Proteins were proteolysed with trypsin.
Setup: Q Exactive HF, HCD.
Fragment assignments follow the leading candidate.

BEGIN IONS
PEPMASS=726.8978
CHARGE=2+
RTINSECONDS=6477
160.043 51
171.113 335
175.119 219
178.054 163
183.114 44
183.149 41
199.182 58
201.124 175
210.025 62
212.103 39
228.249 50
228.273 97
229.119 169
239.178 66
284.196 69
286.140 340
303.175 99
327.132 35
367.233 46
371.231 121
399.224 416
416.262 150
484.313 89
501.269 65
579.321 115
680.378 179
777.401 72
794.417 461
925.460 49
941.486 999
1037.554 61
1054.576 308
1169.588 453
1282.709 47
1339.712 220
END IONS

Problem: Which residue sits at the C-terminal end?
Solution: Arginine, symbol R.

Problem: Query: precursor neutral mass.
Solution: 1451.781 Da, found by subtracting 1.00728 from the m/z and multiplying the difference by 2.

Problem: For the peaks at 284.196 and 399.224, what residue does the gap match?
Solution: A difference of 115.028 is observed; it matches aspartate (D), residue mass 115.027.

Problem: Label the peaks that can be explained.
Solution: {"y1 +R": 175.119, "y2 +Q": 303.175, "y3 +L": 416.262, "y4 +Y": 579.321, "y5 +T": 680.378, "y6 +N": 794.417, "y7 +F": 941.486, "y8 +I": 1054.576, "y9 +D": 1169.588, "y11 +GL": 1339.712, "b2 +IG": 171.113, "b3 +L": 284.196, "b4 +D": 399.224, "y6-NH3": 777.401, "y8-NH3": 1037.554, "a4": 371.231, "int LD-CO": 201.124, "int LD": 229.119, "int GLD": 286.140}

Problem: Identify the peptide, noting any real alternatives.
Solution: IGLDIFNTYLQR [0.99]